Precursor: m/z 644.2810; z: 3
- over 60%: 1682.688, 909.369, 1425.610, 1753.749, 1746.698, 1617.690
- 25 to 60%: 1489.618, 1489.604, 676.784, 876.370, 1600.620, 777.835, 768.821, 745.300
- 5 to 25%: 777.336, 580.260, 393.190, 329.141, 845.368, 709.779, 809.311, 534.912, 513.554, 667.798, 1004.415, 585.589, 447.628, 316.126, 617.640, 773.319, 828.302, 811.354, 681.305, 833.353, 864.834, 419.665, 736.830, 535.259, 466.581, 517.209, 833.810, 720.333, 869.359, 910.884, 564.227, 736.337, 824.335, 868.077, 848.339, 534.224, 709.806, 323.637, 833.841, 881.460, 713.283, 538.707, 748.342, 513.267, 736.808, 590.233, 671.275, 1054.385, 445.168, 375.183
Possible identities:
* LAEQAERYDEM(ox)ADAM(ox)R (good)
Formula: C77H123N23O31S2
Monoisotopic mass: 1929.8197 Da
Precursor error: +0.8 ppm
Share of listed intensity explained: 34%
From protein: 14-3-3 protein (14-3-3I, A0A113RBX9)
Protein positions: 20-35
Species: Plasmodium berghei
Measured neutral mass: 1929.821 Da
Annotation:
mz,ion
393.190,y3
419.665,y7-NH3(2+)
513.267,b5
667.798,b11-H2O(2+)
676.784,b11(2+)
709.779,y11(2+)
745.300,y12(2+)
864.834,y14-H2O(2+)
909.369,y15(2+)
1489.604,y12
1600.620,y13-NH3
1617.690,y13
1746.698,y14

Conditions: Enzyme used for proteolysis: trypsin.